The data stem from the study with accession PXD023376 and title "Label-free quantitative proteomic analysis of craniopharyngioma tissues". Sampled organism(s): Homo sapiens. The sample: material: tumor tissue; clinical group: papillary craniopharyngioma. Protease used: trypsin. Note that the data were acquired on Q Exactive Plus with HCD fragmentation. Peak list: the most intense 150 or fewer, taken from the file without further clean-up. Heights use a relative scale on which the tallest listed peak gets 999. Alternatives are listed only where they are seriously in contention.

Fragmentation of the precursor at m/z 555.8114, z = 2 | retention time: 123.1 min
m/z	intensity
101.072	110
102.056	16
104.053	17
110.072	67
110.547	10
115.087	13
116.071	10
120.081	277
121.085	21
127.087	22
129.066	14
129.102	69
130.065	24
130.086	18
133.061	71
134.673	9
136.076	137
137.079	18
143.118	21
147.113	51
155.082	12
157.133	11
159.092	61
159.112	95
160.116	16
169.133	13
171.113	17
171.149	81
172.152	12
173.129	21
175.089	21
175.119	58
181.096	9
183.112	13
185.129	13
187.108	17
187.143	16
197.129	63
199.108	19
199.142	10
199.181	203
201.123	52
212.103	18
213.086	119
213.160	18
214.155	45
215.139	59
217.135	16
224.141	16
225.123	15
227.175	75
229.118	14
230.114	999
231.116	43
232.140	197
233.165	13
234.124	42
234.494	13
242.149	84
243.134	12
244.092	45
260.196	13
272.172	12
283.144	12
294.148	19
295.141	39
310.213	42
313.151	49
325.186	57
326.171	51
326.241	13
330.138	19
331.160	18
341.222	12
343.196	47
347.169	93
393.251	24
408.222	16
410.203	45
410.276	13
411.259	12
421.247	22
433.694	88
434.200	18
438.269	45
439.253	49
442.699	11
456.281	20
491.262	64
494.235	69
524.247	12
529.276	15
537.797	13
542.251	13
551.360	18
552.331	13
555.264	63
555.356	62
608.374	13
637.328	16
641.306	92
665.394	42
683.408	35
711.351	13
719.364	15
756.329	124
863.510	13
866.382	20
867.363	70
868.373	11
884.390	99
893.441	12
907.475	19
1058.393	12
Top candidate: QLTLLGGPTPN
Probability correct: 99%
Lower-ranked matches: none
PTMs: none | Theoretical neutral mass: 1109.6081 Da | Bonds covered: 8 of 10 | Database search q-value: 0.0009 | Taxon: Homo sapiens | Termini: one end was not made by the enzyme | Stretches of unproven order: Q1-L2
Peak labels: 101.072 (a1+), 133.061 (y1+), 212.103 (y2-H2O+), 213.086 (y2-NH3+), 214.155 (a2+), 224.141 (b2-H2O+), 225.123 (b2-NH3+), 230.114 (y2+), 231.116 (y2+ iso1), 242.149 (b2+), 313.151 (y3-H2O+), 325.186 (b3-H2O+), 326.171 (b3-NH3+), 331.160 (y3+), 343.196 (b3+), 410.203 (y4-H2O+), 438.269 (b4-H2O+), 439.253 (b4-NH3+), 456.281 (b4+), 524.247 (y6-H2O+), 542.251 (y6+), 551.360 (b5-H2O+), 552.331 (b5-NH3+), 608.374 (b6-H2O+), 637.328 (y7-H2O+), 665.394 (b7-H2O+), 683.408 (b7+)